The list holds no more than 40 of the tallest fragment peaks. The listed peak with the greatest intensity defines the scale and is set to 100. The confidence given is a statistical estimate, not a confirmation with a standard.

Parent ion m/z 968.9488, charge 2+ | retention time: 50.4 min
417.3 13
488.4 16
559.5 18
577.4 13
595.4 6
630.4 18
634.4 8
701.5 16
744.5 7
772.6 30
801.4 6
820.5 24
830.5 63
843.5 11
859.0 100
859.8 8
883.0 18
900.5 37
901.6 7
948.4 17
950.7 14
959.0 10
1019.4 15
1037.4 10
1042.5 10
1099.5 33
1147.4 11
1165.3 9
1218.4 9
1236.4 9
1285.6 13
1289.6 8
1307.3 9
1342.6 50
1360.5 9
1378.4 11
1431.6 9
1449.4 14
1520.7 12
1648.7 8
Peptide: GYGPGYGGEGAAGAAAAAAGAGGR
Certainty: 99%
Modified residues: none
Mass error: +0.4 ppm
Explained intensity: 82%
Bonds covered: 15 of 23
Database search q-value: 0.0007
Protein's organism: Nephila pilipes
Neutral mass: 1935.883 Da
Identified fragments:
859.0	y22^2
830.5	y21^2
1342.6	y18
900.5	y12
1099.5	y15
772.6	y10
820.5	b9-H2O
630.4	y8
559.5	y7
948.4	b11-H2O
701.5	y9
488.4	y6
1019.4	b12-H2O
1285.6	y17
417.3	y5
577.4	b6-H2O
1520.7	b19
1147.4	b14-H2O
843.5	y11
1037.4	b12
1042.5	y14
1431.6	b18-H2O
1236.4	b15
1289.6	b16-H2O
1648.7	b21
744.5	y19-H2O^2
901.6	y12 isotope
595.4	b6

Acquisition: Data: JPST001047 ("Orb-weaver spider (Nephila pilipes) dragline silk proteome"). The sample comes from Nephila pilipes. Recorded for this sample: material: dragline silk. Enzyme used for proteolysis: trypsin. Acquisition was done on LTQ Orbitrap. The fragment scans are low resolution (about ±0.5 m/z).